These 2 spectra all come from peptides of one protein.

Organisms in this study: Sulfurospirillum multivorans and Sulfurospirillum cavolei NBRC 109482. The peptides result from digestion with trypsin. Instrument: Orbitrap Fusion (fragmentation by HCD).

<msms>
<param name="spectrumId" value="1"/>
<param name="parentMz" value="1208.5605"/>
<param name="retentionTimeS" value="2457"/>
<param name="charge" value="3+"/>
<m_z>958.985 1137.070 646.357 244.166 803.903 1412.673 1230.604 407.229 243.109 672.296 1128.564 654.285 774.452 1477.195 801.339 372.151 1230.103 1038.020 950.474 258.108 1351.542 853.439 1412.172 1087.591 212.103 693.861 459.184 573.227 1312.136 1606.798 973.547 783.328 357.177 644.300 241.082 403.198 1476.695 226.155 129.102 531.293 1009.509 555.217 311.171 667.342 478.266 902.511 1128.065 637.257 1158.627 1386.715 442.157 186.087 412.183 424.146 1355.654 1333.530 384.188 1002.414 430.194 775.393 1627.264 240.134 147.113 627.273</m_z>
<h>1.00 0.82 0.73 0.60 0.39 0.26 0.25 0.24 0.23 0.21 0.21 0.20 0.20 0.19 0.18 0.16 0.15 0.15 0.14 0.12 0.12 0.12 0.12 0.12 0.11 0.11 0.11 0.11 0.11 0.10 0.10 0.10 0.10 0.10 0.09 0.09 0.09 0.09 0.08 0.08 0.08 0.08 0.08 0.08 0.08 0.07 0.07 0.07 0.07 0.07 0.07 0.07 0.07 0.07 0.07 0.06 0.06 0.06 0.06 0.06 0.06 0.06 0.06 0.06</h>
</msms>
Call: GGQESGGVEGGSYGEPTGTPNVGYNNANAQKPAAYPK, probability 0.99
Explained peaks:
ion	m/z
y1-18	129.102
y1	147.113
int. GQ	186.087
int. PN	212.103
y2-18	226.155
int. PAA	240.134
b3	243.109
y2	244.166
int. QE	258.108
int. PNV	311.171
int. PTGT	357.177
b4	372.151
int. PAAY	403.198
y3	407.229
b5-17	442.157
b5	459.184
y4	478.266
b7-18	555.217
b7	573.227
a8	644.300
y6	646.357
b8-18	654.285
b8	672.296
y13^2+	693.861
y7	774.452
y14^2+	775.393
b9-18	783.328
b9	801.339
y15^2+	803.903
y16^2+	853.439
y8	902.511
y18-17^2+	950.474
y18^2+	958.985
y9	973.547
b12	1002.414
y19^2+	1009.509
y20^2+	1038.020
y10	1087.591
y22-18^2+	1128.065
y22-17^2+	1128.564
y22^2+	1137.070
y11	1158.627
y24^2+	1230.103
y24^2+ 13C	1230.604
b15-18	1333.530
b15	1351.542
y13	1386.715
y28^2+	1412.172
y28^2+ 13C	1412.673
y29^2+	1476.695
y29^2+ 13C	1477.195
y15	1606.798

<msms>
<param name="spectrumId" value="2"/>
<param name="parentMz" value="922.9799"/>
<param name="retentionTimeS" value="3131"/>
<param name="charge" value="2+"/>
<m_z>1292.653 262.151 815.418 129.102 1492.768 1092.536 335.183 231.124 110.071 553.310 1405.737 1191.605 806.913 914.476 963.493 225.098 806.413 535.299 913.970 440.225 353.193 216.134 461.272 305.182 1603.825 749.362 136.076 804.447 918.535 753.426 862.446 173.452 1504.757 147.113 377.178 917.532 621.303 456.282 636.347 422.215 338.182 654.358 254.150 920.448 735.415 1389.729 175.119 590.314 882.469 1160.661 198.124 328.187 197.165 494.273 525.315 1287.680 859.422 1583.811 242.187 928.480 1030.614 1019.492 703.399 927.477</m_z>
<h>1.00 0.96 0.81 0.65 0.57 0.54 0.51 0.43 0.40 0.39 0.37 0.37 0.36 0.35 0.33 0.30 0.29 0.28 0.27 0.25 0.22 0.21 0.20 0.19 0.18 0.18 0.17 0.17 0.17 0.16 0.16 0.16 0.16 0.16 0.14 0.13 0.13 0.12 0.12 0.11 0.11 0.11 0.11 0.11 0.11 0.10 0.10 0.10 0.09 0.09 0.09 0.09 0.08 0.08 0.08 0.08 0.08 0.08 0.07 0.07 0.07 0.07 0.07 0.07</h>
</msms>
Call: SKHSITVETLQMIDSR, probability 0.99
Explained peaks:
ion	m/z
immonium H	110.071
y1	175.119
b2-18	198.124
b2	216.134
int. HS	225.098
y2	262.151
b3-18	335.183
int. HSI	338.182
b3	353.193
y3	377.178
b4-18	422.215
b4	440.225
a5	525.315
b5-18	535.299
b5	553.310
y5	621.303
b6-18	636.347
b6	654.358
b7-18	735.415
y6	749.362
b7	753.426
y14-18^2+	806.413
y14-18^2+ 13C	806.913
y14^2+	815.418
y7	862.446
b8	882.469
parent-18^2+	913.970
parent-17^2+	914.476
y8	963.493
y9	1092.536
y10	1191.605
y11	1292.653
y12	1405.737
y13	1492.768
b14	1583.811
Another precursor seems to contribute: KIVDNDEIITIEGVGTK, charge 2, m/z 922.50; its peaks: y1 147.113, b2 242.187, y3 305.182, b4 456.282, y5 461.272, y6 590.314, y7 703.399, y8 804.447, y9 917.532, b8 927.477, y10 1030.614

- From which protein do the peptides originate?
  Single-stranded DNA-binding protein (SMUL_1098, A0AA86ALD3, Sulfurospirillum multivorans).

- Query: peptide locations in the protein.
  SKHSITVETLQMIDSR (93-108), GGQESGGVEGGSYGEPTGTPNVGYNNANAQKPAAYPK (109-145).

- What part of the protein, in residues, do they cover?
  Coverage 32% (53/168 residues).